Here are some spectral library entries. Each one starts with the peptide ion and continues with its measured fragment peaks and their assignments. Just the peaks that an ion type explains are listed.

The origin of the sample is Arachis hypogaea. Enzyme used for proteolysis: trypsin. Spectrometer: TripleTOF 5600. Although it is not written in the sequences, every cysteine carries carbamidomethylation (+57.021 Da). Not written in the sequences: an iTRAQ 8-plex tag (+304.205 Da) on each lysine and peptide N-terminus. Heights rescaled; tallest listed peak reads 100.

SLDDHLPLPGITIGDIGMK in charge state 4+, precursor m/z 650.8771
x:110.07, int:36, ann:immonium H / x:268.17, int:17, ann:internal LPG / x:305.21, int:62, ann:intact tag / x:369.21, int:15, ann:internal PGIT / x:392.24, int:16, ann:b1+ /
x:434.25, int:16, ann:y5++ / x:436.72, int:16, ann:b5++ / x:451.33, int:100, ann:y1+ / x:582.36, int:32, ann:y2+ / x:620.36, int:24, ann:b3+ /
x:639.38, int:92, ann:y3+ / x:735.39, int:64, ann:b4+ / x:752.48, int:16, ann:y4+ / x:808.47, int:17, ann:y13++ / x:867.50, int:25, ann:y5+ /
x:872.45, int:31, ann:b5+ / x:924.52, int:14, ann:y6+ / x:985.53, int:22, ann:b6+ / x:1082.57, int:23, ann:b7+ / x:1195.65, int:16, ann:b8+ /
x:1349.75, int:26, ann:b10+ / x:1545.85, int:32, ann:b12-H2O+
How sure: high

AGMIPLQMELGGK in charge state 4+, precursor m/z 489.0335
x:339.20, int:42, ann:internal PLQ / x:376.25, int:45, ann:b1+ / x:389.15, int:4, ann:internal QME / x:405.28, int:7, ann:a2+ / x:433.27, int:100, ann:b2+ /
x:451.32, int:39, ann:y1+ / x:470.25, int:4, ann:internal PLQM / x:508.33, int:9, ann:y2+ / x:536.32, int:34, ann:a3+ / x:564.31, int:73, ann:b3+ /
x:565.36, int:38, ann:y3+ / x:649.40, int:5, ann:a4+ / x:677.40, int:29, ann:b4+ / x:789.43, int:6, ann:y12++ / x:807.49, int:4, ann:y5+ /
x:938.53, int:3, ann:y6+
How sure: high